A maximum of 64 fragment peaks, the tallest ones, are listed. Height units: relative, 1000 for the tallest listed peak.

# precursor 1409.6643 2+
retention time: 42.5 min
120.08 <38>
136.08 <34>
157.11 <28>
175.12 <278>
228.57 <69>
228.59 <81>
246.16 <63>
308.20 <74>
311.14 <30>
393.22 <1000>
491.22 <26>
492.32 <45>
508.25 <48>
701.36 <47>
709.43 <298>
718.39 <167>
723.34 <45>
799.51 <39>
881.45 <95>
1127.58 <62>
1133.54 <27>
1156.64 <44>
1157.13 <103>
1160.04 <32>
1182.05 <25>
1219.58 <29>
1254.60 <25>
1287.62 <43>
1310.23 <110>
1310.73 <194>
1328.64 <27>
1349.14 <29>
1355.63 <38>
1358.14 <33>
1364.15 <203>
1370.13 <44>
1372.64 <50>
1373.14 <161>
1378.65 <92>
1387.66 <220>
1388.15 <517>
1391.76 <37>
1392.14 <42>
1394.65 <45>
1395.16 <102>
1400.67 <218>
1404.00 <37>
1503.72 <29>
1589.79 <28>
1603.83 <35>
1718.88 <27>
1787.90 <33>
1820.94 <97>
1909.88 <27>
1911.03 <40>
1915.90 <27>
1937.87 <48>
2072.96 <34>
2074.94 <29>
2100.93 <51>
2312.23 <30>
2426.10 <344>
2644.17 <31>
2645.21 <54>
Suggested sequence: unidentified

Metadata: In terms of species, the sample is from Homo sapiens. Conditions of this sample: material: stress granule immunoprecipitate; genotype: FUS P525L; treatment: anti-GFP pull-down (GFP-G3BP1); stress: sodium arsenite 0.5 mM. Protease used: trypsin. Instrument: Orbitrap Exploris 480; fragmentation: HCD.